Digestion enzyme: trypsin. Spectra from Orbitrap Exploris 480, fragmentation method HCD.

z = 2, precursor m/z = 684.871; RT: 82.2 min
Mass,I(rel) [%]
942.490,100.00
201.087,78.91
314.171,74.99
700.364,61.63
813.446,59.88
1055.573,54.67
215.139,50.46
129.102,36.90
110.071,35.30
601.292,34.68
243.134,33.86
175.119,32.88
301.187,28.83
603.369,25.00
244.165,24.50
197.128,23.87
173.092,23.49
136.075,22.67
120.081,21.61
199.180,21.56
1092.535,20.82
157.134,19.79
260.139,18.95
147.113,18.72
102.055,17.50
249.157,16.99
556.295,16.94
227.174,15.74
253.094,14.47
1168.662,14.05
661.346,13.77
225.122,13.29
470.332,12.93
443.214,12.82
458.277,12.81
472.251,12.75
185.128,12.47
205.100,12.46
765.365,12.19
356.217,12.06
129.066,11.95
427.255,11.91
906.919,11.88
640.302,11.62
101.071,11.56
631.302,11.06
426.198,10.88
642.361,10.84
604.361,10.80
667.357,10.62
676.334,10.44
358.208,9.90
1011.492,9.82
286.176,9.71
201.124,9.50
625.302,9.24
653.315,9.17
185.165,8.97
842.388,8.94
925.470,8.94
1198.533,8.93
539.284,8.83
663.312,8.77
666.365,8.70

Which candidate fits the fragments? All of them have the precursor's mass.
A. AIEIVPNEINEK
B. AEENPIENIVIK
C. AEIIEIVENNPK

C, namely AEIIEIVENNPK. Compare the matched b and y ions: 6 for A, 3 for B and 14 for C.

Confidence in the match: very strong, 99%
Assigned peaks:
| m/z | ion |
|---|---|
| 147.113 | y1 |
| 244.165 | y2 |
| 358.208 | y3 |
| 472.251 | y4 |
| 601.292 | y5 |
| 700.364 | y6 |
| 813.446 | y7 |
| 942.490 | y8 |
| 1055.573 | y9 |
| 1168.662 | y10 |
| 201.087 | b2 |
| 314.171 | b3 |
| 427.255 | b4 |
| 556.295 | b5 |
| 129.102 | y1-H2O |
| 925.470 | y8-NH3 |
| 173.092 | a2 |
| 286.176 | a3 |
| 199.180 | internal II-CO |
| 215.139 | internal EI-CO |
| 225.122 | internal EI-H2O |
| 227.174 | internal II |
| 243.134 | internal EI |
| 356.217 | internal EII |
| 102.055 | imm(E) |